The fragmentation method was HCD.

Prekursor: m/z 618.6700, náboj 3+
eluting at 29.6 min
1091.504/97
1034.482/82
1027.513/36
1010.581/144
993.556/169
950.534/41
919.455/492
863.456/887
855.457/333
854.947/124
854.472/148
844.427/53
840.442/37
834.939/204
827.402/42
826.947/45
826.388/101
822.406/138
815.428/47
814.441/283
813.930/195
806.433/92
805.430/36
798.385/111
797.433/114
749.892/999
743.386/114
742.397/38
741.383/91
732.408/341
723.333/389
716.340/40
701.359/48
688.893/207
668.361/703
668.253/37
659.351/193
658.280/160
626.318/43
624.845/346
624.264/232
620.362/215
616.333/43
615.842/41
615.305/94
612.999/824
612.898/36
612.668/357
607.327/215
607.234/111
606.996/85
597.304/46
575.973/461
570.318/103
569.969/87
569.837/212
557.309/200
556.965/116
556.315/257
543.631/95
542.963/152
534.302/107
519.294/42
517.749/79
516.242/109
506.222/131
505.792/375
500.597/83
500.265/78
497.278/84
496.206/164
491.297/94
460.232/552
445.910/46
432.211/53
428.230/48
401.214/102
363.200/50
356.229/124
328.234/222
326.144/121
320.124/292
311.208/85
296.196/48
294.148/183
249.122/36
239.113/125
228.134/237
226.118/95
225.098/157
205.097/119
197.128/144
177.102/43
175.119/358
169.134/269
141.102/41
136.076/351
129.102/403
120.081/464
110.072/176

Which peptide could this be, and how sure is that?
KGGIYSHTPVSLGRPER
Posterior probability: 99%
Alternative assignments: none in contention

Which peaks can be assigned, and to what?
y13++ 749.892, y16++ 863.456, p-NH3+++ 612.999, y12++ 668.361, y16+++ 575.973, y9++ 505.792, y1+ 175.119, p-H2O+++ 612.668, immonium Y 136.076, y11++ 624.845, internal PV-CO 169.134, y10++ 556.315, internal GGI 228.134, a4+ 328.234, y15++ 834.939, y4+ 557.309, y12-H2O++ 659.351, immonium H 110.072, y9-NH3+ 993.556, internal SH 225.098, y9+ 1010.581, internal PV 197.128, internal HT 239.113, y16-NH3++ 854.947, b4+ 356.229, internal SHT 326.144, y15+++ 556.965, b7+ 743.386, y7-NH3+ 797.433, y3+ 401.214, b3-NH3+ 226.118, a5+ 491.297, y14++ 806.433, y13-NH3++ 741.383, y9-NH3++ 497.278, b8+ 844.427, y5-NH3+ 597.304, y11-NH3++ 616.333, b5+ 519.294, b8-NH3+ 827.402, y11-H2O++ 615.842, b16++ 840.442